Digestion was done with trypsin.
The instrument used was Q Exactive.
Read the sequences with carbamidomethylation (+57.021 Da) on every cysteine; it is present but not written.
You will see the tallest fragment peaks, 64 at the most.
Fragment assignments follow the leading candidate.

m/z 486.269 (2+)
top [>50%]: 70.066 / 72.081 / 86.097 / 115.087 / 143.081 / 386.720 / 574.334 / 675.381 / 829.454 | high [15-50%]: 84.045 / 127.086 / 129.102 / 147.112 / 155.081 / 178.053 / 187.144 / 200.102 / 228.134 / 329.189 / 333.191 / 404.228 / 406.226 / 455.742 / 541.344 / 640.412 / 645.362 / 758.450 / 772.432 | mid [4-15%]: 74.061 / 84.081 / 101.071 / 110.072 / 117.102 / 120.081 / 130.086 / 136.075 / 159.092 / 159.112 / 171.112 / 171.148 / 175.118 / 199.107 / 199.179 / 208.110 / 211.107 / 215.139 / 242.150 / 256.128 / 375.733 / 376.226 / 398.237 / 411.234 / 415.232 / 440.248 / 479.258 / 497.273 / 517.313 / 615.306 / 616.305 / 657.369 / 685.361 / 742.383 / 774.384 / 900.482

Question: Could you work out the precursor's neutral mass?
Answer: 970.523 Da, i.e. (m/z − 1.00728) × 2.

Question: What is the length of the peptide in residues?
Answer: Peptide length = 10 residues.

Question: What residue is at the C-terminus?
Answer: Lysine, i.e. K.

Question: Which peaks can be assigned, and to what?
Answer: 147.11: y1 | 333.19: y2 | 404.23: y3 | 517.31: y4 | 574.33: y5 | 675.38: y6 | 772.43: y7 | 386.72: y7++ | 829.45: y8 | 415.23: y8++ | 143.08: b2 | 200.10: b3 | 129.10: y1-H2O | 130.09: y1-NH3 | 657.37: y6-H2O | 329.19: y6-H2O++ | 406.23: y8-H2O++ | 115.09: a2 | 127.09: int(GP-CO) | 155.08: int(GP) | 171.11: int(GL) | 199.11: int(PT) | 242.15: int(GLA) | 256.13: int(GPT) | 440.25: int(PTGLA) | 70.07: P immonium | 74.06: T immonium | 84.08: K-NH3 immonium | 86.10: L/I immonium | 159.09: W immonium

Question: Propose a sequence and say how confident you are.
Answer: AAGPTGLAWK, 99%